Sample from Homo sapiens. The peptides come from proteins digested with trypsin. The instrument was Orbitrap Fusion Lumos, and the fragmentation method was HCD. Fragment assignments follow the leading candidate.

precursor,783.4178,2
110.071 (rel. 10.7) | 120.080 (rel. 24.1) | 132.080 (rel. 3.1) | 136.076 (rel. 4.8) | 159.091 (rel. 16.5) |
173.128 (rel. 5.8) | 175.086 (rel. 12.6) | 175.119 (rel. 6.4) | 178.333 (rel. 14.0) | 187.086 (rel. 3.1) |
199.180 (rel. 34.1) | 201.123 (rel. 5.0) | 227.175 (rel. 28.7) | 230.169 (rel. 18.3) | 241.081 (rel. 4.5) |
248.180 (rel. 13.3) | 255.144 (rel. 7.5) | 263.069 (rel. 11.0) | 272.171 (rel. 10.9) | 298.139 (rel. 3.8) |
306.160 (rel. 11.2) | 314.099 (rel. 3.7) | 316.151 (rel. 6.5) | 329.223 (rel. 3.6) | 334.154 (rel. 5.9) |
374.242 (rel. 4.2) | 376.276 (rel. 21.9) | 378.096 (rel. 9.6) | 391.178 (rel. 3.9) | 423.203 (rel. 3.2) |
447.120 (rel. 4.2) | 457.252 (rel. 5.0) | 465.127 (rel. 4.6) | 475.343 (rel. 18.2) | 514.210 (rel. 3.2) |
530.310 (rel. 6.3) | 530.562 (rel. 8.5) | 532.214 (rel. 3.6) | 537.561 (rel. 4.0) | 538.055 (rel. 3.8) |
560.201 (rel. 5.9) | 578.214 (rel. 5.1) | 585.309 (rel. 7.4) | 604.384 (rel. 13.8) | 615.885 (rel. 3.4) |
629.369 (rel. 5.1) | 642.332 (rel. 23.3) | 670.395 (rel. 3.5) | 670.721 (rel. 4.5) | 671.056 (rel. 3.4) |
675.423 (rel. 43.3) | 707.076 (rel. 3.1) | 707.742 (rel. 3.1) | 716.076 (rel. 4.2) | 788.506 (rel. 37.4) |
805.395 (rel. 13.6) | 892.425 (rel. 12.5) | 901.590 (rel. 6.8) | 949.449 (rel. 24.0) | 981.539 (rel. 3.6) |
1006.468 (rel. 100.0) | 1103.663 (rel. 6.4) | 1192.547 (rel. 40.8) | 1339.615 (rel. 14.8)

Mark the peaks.
173.128 → a2+
201.123 → b2+
230.169 → cleaved tag
298.139 → b3-H2O+
316.151 → b3+
376.276 → y1+
378.096 → int DM[Oxidation]D
465.127 → int DM[Oxidation]DS
475.343 → y2+
560.201 → b5-H2O+
578.214 → b5+
604.384 → y3+
675.423 → y4+
788.506 → y5+
901.590 → y6+

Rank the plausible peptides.
1. SLDM[Oxidation]DSIIAEVK[TMT6plex], 99%

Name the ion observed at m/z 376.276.
The peak at m/z 376.276 belongs to y1+, i.e. the last residue (K), charge 1+.

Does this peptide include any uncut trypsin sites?
No site was missed.